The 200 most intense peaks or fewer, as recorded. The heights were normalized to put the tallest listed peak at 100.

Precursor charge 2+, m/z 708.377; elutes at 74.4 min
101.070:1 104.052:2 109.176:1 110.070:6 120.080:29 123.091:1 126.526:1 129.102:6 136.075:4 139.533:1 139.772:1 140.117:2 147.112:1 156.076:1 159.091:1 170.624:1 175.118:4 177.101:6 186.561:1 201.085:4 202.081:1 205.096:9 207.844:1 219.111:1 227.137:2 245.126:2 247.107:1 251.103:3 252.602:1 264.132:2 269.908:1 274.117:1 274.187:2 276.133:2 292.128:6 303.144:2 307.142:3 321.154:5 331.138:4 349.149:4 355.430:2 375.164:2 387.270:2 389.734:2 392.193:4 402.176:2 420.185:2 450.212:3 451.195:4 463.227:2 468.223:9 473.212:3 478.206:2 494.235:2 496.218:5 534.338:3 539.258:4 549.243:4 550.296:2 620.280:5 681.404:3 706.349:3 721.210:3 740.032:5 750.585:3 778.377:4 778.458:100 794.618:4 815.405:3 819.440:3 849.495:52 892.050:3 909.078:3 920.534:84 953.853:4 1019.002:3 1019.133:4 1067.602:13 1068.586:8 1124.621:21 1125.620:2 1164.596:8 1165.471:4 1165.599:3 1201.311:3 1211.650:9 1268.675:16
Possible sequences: {"FGSGFAAPFFIVR": "99%"}
PTMs: none
Elemental formula: C71H98N16O15
Explained intensity: 73%
Bond coverage: 12 of 12
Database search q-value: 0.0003
Precursor neutral mass: 1414.739 Da
Stretches of unproven order: none
Ion assignments:
Imm-F: 120.080
y(1): 175.118
a(2): 177.101
int(GSG): 202.081
b(2): 205.096
int(FA): 219.111
int(PF): 245.126
a(3): 264.132
b(3)-H2O: 274.117
y(2): 274.187
int(GFA): 276.133
b(3): 292.128
a(4): 321.154
b(4)-H2O: 331.138
b(4): 349.149
y(3): 387.270
y(6)++: 389.734
int(PFF): 392.193
a(5): 468.223
b(5)-H2O: 478.206
b(5): 496.218
y(4): 534.338
b(6)-H2O: 549.243
b(7)-H2O: 620.280
y(5): 681.404
y(6): 778.458
y(7): 849.495
y(8): 920.534
y(9): 1067.602
y(10): 1124.621
y(10) isotope: 1125.620
y(11): 1211.650
y(12): 1268.675

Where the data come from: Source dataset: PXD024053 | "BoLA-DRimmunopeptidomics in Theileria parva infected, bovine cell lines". Species: Bos taurus. The peptides under study were measured in the absence of a protease digestion step.